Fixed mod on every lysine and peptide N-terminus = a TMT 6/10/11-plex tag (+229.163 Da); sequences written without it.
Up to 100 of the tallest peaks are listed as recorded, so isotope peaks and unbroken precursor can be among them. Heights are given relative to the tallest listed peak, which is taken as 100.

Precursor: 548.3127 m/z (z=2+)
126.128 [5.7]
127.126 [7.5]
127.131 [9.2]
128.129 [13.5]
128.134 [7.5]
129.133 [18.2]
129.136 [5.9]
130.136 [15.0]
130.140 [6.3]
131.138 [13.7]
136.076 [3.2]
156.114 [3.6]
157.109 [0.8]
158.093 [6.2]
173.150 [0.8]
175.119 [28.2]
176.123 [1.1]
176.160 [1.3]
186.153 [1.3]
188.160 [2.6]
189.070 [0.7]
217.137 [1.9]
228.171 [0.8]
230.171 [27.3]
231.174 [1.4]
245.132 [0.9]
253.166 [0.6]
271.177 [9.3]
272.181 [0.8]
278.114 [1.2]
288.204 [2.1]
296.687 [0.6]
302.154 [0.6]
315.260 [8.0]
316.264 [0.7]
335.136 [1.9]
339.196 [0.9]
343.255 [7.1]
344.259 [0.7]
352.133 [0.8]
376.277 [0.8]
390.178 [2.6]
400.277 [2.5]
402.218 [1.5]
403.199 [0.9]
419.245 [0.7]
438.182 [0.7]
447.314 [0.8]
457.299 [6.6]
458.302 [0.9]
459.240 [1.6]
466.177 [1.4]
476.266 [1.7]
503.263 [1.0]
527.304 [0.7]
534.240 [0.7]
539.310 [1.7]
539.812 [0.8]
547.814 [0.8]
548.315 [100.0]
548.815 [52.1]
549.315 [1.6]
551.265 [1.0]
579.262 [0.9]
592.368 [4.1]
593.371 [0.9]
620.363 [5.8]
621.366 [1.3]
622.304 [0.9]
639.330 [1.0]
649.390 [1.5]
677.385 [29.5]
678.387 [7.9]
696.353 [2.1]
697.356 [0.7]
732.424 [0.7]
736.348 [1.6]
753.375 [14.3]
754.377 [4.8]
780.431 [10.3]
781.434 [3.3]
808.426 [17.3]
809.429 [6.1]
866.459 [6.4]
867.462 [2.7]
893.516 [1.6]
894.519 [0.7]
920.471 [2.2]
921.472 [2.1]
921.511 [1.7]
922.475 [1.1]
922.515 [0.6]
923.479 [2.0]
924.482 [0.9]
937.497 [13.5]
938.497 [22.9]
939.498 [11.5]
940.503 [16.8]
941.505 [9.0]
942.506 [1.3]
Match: LGGYGMLR
Conf.: almost certain, 99%
PTMs: only the fixed ones
Elemental formula: C46[13C]4H83N12[15N]O12S
Mass error: -0.1 ppm
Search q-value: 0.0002
Measured neutral mass: 1094.611 Da
Residues whose order the peaks leave open: none
Interpreted peaks: 126.128 [reporter], 127.126 [reporter], 127.131 [reporter], 128.129 [reporter], 128.134 [reporter], 129.133 [reporter], 129.136 [reporter], 130.136 [reporter], 130.140 [reporter], 131.138 [reporter], 136.076 [immonium Y], 157.109 [y1-H2O], 158.093 [y1-NH3], 175.119 [y1], 176.123 [y1 13C], 189.070 [int(GM)], 217.137 [int(ML-CO)], 230.171 [whole tag], 231.174 [whole tag 13C], 245.132 [int(ML)], 271.177 [y2-NH3], 272.181 [y2-NH3 13C], 278.114 [int(GGY)], 288.204 [y2], 302.154 [int(GML)], 315.260 [a1], 316.264 [a1 13C], 335.136 [int(GGYG)], 343.255 [b1], 344.259 [b1 13C], 352.133 [int(YGM)], 400.277 [b2], 402.218 [y3-NH3], 419.245 [y3], 457.299 [b3], 458.302 [b3 13C], 459.240 [y4-NH3], 476.266 [y4], 539.310 [prec-H2O++], 539.812 [prec-H2O++ 13C], 548.315 [prec++], 548.815 [prec++ 13C], 549.315 [prec++ 13C2], 592.368 [a4], 593.371 [a4 13C], 620.363 [b4], 621.366 [b4 13C], 622.304 [y5-NH3], 639.330 [y5], 649.390 [a5], 677.385 [b5], 678.387 [b5 13C], 696.353 [y6], 697.356 [y6 13C], 736.348 [y7-NH3], 753.375 [y7], 754.377 [y7 13C], 780.431 [a6], 781.434 [a6 13C], 808.426 [b6], 809.429 [b6 13C], 893.516 [a7], 894.519 [a7 13C], 921.511 [b7], 922.515 [b7 13C]

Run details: Organism(s): Drosophila melanogaster. Sample conditions: run type: fraction series; strain: w1118; material: thorax (skeletal muscle), male; mixed conditions: age 1 week and 8 weeks; fraction: 8. The peptides result from digestion with trypsin. The measurements used Orbitrap Fusion as the mass spectrometer and HCD for fragmentation.